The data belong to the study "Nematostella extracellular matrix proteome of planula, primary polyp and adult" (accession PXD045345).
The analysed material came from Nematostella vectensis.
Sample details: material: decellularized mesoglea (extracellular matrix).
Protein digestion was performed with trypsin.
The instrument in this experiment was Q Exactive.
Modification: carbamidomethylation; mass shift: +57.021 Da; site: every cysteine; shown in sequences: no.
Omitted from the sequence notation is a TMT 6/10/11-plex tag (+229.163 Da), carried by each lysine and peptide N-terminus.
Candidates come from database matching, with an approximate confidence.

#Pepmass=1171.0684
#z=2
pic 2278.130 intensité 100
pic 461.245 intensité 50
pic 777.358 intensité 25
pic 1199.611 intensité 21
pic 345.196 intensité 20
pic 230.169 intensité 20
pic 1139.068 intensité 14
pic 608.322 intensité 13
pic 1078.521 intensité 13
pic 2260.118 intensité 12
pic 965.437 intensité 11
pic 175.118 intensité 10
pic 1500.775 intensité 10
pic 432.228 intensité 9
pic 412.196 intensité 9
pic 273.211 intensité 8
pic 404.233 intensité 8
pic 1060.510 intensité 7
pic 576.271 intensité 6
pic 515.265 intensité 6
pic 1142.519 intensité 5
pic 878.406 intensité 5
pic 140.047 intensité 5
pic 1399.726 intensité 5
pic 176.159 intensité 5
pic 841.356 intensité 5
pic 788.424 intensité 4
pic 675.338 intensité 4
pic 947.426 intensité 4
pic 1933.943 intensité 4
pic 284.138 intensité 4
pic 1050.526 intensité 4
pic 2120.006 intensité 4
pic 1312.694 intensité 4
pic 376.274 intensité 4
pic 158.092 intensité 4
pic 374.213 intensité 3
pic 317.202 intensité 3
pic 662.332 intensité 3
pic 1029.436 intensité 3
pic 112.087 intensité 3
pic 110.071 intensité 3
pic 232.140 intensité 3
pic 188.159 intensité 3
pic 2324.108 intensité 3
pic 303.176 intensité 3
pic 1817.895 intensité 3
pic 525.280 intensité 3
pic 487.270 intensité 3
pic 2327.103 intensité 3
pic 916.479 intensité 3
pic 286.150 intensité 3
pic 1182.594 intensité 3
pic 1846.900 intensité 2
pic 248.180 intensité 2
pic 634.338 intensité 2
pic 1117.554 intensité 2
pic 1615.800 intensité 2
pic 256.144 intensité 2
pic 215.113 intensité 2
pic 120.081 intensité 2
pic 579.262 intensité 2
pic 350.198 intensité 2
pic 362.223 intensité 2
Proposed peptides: {"DSM[Oxidation]FDTSLPWQLVDSAAGR": "firm, 99%"}
Error: -1.6 ppm | Bonds covered: 17 of 18 | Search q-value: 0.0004 | Measured neutral mass: 2340.122 Da | Residues the ladder does not order: P9-W10
Peaks accounted for: 461.25 [y5]; 777.36 [b5-CH4SO]; 1199.61 [y11]; 345.20 [b1]; 230.17 [whole tag]; 1139.07 [p-CH4SO++]; 1078.52 [b8-CH4SO]; 965.44 [b7-CH4SO]; 175.12 [y1]; 1500.78 [y14]; 432.23 [b2]; 412.20 [internal PWQ]; 404.23 [a2]; 576.27 [y6]; 515.27 [b3-CH4SO]; 1142.52 [b8]; 878.41 [b6-CH4SO]; 1399.73 [y13]; 841.36 [b5]; 788.42 [y8]; 675.34 [y7]; 1312.69 [y12]; 158.09 [y1-NH3]; 374.21 [y4]; 317.20 [a1]; 662.33 [b4-CH4SO]; 1029.44 [b7]; 112.09 [imm(R-NH3)]; 232.14 [y2]; 303.18 [y3]; 525.28 [internal LPWQ]; 916.48 [y9]; 286.15 [y3-NH3]; 1182.59 [y11-NH3]; 1615.80 [y15]; 215.11 [y2-NH3]; 120.08 [imm(F)]; 579.26 [b3]